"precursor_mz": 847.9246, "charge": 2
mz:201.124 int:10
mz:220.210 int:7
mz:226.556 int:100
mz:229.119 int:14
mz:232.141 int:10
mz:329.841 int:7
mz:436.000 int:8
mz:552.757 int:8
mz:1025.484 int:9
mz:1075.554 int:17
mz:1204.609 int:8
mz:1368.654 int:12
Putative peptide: EVVYESGC[Carbamidomethyl]DVIIVGR
Probability: 90%
Mods: carbamidomethylation on C8 | Formula: C73H119N19O25S | Explained intensity: 28% | Bond coverage: 4 of 14 | Protein: Orotidine 5'-phosphate decarboxylase (FOMPIDRAFT_1115206, S8FR75) | Protein positions: 227-241 | Order taken from the database: E1-V2, V3-Y4, S6-V13, G14-R15
Assignments:
201.124 a2
229.119 b2
232.141 y2
1075.554 y10
1204.609 y11

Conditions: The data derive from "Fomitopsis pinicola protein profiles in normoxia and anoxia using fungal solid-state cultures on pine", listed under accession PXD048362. The sample was taken from Fomitopsis pinicola. Digestion protease: trypsin. These spectra were measured on Orbitrap Exploris 480.